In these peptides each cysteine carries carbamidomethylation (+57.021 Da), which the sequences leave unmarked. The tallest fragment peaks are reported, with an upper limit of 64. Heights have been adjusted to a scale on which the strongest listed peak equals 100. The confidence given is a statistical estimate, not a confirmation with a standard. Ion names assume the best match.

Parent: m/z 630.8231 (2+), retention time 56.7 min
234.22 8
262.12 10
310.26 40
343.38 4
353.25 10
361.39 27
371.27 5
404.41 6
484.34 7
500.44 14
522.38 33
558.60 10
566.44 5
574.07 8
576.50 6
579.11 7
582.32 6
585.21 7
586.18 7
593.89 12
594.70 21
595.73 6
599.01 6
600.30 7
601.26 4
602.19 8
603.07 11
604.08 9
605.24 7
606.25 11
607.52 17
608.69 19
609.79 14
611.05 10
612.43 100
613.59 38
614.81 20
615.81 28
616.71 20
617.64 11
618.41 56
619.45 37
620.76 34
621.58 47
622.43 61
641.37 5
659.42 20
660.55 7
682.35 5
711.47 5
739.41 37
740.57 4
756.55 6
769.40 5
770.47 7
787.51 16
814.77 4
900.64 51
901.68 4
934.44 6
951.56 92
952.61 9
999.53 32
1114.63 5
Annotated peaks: 310.26 = y2; 522.38 = y4; 659.42 = y5; 787.51 = y6; 900.64 = y7; 999.53 = y8; 500.44 = y8^2; 574.07 = y9^2; 262.12 = b2; 361.39 = b3; 739.41 = b6; 951.56 = b8; 1114.63 = b9; 641.37 = y5-H2O; 769.40 = y6-H2O; 770.47 = y6-NH3; 343.38 = b3-H2O; 934.44 = b8-NH3; 234.22 = a2; 711.47 = a6; 621.58 = precursor-H2O^2; 660.55 = y5 13C; 740.57 = b6 13C; 901.68 = y7 13C; 952.61 = b8 13C
Match: NFVLQHPDYK (prob. 99%)
PTMs: none
Elemental formula: C59H85N15O16
Monoisotopic mass: 1259.6299 Da
Precursor mass error: +1.4 ppm
Explained intensity: 43%
Bond coverage: 8 of 9
Source protein: Glutamate--cysteine ligase (GSH1, P32477)
Measured neutral mass: 1259.632 Da
Order not fixed by the main ion series: P7-D8

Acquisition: Organism: Saccharomyces cerevisiae. The sample: material: mother cells; treatment: alpha-factor synchronization; time: one cell cycle after G1 release; fraction: fraction 14. Proteolysis was carried out with trypsin. Spectrometer: LTQ Orbitrap. Fragment m/z values are accurate only to about 0.5.